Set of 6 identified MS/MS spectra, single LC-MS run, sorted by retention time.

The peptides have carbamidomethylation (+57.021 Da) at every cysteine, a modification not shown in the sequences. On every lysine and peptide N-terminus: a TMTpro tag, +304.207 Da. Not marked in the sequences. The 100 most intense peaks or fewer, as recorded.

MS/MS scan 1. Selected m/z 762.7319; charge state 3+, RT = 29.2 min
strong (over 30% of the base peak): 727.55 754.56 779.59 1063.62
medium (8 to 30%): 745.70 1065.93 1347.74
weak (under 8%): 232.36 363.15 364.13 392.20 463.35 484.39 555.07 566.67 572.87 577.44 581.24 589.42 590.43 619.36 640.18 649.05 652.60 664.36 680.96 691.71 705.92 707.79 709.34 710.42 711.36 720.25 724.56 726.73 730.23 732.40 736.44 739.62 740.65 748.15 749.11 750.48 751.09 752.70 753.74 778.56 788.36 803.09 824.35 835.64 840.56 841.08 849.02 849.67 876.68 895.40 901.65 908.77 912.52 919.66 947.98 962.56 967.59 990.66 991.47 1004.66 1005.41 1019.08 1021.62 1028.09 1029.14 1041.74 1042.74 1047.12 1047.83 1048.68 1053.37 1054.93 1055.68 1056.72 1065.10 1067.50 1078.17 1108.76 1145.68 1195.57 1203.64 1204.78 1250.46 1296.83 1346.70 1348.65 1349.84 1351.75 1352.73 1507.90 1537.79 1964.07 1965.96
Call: SANSDPNTSSKPESTR
Confidence: 99%
Mass error: -0.3 ppm; Taxon: Mus musculus
Peak annotations: y3 363.15 | y5 589.42 | y9²⁺ 649.05 | y11 1507.90 | y11²⁺ 754.56 | b5 779.59 | b11²⁺ 849.67 | b15²⁺ 1056.72 | y11-H2O²⁺ 745.70 | b11-H2O²⁺ 840.56 | a8 1063.62 | y3 iso1 364.13 | y5 iso1 590.43

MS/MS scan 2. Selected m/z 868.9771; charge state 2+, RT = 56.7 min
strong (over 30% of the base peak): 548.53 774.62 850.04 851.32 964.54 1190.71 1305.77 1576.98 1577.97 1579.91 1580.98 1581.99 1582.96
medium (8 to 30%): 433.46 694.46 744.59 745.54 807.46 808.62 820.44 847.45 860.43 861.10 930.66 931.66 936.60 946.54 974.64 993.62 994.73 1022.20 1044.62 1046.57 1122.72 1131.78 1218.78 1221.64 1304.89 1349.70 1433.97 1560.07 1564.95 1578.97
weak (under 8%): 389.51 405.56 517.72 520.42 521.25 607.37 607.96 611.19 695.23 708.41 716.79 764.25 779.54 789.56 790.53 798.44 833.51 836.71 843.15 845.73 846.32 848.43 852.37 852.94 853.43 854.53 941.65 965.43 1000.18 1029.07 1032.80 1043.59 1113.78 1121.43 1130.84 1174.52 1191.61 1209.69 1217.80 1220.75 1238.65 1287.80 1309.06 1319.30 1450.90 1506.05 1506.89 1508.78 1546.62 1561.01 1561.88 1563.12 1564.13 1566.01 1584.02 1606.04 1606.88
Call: QSSSLGEQVQTLR
Confidence: 90%
Mass error: +0.4 ppm; Taxon: Mus musculus
Peak annotations: y6 744.59 | y8 930.66 | y9 1043.59 | y12 1304.89 | b1 433.46 | b2 520.42 | b3 607.37 | b4 694.46 | b5 807.46 | b7 993.62 | b8 1121.43 | b9 1220.75 | b5-H2O 789.56 | b6-H2O 846.32 | b6-NH3 847.45 | a5 779.54 | b6-NH3 iso1 848.43

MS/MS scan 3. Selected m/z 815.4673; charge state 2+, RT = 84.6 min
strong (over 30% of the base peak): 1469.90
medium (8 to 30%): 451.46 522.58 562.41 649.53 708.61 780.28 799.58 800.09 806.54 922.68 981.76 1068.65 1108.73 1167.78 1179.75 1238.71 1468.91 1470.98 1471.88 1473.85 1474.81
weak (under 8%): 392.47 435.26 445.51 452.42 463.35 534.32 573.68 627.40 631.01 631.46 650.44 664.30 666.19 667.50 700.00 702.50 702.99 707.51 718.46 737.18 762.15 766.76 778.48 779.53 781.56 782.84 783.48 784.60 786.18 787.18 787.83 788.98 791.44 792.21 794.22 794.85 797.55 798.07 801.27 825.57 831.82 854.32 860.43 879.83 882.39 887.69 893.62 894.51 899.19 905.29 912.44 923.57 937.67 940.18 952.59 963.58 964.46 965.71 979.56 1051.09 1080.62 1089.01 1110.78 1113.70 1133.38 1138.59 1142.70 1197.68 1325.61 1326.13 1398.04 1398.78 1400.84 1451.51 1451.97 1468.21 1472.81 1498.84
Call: SAVSCLWAK
Confidence: 99%
Mass error: -0.3 ppm
Peak annotations: y1 451.46 | y2 522.58 | y3 708.61 | y5 981.76 | y6 1068.65 | y7 1167.78 | y8 1238.71 | b1 392.47 | b2 463.35 | b3 562.41 | b4 649.53 | b6 922.68 | b7 1108.73 | b8 1179.75 | b2-H2O 445.51 | b4-H2O 631.46 | a5 781.56 | prec-H2O²⁺ 806.54 | y1 iso1 452.42 | b4 iso1 650.44 | b6 iso1 923.57

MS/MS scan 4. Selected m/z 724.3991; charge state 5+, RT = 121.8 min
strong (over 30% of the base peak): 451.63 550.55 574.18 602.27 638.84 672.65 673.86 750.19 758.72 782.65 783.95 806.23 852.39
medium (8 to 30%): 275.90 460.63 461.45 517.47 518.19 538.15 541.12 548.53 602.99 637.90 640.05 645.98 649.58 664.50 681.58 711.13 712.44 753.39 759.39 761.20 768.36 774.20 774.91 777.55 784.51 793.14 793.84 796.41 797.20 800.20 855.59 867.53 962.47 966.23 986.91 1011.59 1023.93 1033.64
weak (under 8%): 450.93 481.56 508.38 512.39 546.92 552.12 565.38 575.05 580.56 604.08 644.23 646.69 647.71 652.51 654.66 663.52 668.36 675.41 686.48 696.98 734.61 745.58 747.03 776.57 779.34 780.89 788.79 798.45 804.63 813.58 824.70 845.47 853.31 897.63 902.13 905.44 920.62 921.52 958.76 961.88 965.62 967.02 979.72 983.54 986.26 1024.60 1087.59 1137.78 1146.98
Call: SFQGPVLIGSAQGGVNIEDVAAENPEAIVK
Confidence: 90%
Mass error: -0.2 ppm; Taxon: Mus musculus
Peak annotations: y2 550.55 | y2²⁺ 275.90 | y3 663.52 | y4 734.61 | y9²⁺ 637.90 | y15²⁺ 958.76 | b6 920.62 | b7 1033.64 | b15²⁺ 852.39 | y8²⁺ or b9²⁺ 602.27

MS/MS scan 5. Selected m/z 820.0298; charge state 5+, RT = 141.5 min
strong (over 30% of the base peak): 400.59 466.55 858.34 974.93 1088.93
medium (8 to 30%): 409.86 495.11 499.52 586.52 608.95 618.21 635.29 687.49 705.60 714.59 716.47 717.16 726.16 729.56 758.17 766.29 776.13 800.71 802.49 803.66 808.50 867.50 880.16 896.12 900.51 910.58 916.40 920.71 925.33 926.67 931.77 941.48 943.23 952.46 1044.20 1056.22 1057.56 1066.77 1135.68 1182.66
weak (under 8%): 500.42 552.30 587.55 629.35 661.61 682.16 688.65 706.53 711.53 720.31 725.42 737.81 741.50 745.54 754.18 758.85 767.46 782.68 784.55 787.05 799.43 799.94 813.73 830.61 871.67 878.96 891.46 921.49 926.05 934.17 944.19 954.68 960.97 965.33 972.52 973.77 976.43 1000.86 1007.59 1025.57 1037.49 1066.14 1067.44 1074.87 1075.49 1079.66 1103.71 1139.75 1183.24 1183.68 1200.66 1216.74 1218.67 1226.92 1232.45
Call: EALSIIGDINTTTVSTPMPPPVDDSWLQVQSVPAGR
Confidence: 90%
Mass error: -0.8 ppm; Taxon: Mus musculus
Peak annotations: y4 400.59 | y5 499.52 | y6 586.52 | y7 714.59 | y8 813.73 | y9 941.48 | y18²⁺ 974.93 | y20²⁺ 1088.93 | y22²⁺ 1182.66 | y23²⁺ 1232.45 | b4 705.60 | b6 931.77 | b6²⁺ 466.55 | b8 1103.71 | b9 1216.74 | b4-H2O 687.49 | b5-H2O 800.71 | y5 iso1 500.42 | y6 iso1 587.55 | b4-H2O iso1 688.65 | b4 iso1 706.53

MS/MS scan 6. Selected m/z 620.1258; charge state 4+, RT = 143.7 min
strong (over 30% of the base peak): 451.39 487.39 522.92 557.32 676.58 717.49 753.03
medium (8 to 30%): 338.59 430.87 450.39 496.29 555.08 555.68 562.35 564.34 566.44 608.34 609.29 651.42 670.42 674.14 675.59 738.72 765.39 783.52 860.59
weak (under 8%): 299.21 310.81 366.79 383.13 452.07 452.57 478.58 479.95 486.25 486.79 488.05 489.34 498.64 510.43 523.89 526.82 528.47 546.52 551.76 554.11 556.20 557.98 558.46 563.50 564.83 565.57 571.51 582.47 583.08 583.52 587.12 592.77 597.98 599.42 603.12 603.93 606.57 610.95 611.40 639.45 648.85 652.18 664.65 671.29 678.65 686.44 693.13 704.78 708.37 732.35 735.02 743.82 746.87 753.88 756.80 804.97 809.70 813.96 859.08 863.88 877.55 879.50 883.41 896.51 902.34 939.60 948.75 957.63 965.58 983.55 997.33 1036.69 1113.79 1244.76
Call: ASVLGQLASLPGLDLSSLK
Confidence: 99%
Mass error: -0.8 ppm; Taxon: Mus musculus
Peak annotations: y1 451.39 | y2 564.34 | y3 651.42 | y4 738.72 | y10²⁺ 674.14 | y11²⁺ 717.49 | y12²⁺ 753.03 | b3 562.35 | b4 675.59 | b6 860.59 | b6²⁺ 430.87 | b7²⁺ 487.39 | b8²⁺ 522.92 | b9²⁺ 566.44 | b10 1244.76 | y9-H2O²⁺ 608.34 | b9-H2O²⁺ 557.32

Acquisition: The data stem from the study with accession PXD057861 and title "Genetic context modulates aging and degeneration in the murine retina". Taxonomy: Mus musculus. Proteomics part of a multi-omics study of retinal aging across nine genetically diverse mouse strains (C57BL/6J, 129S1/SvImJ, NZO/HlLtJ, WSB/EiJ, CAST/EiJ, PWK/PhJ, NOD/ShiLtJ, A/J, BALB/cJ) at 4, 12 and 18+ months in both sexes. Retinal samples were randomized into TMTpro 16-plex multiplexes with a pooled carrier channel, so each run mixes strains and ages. Half retinas extracted in methanol:acetonitrile:water, protein pellets resolubilized, reduced, alkylated, trypsin digested, C18 cleaned, TMTpro 16-plex labelled with pooled carrier; nanoLC 180 min on Orbitrap Eclipse with FAIMS, SPS MS3 real-time search, positive mode. Proteins were digested with trypsin. The measurements used Orbitrap Eclipse as the mass spectrometer and CID for fragmentation. Fragment masses are of low resolution, good to about 0.5 m/z.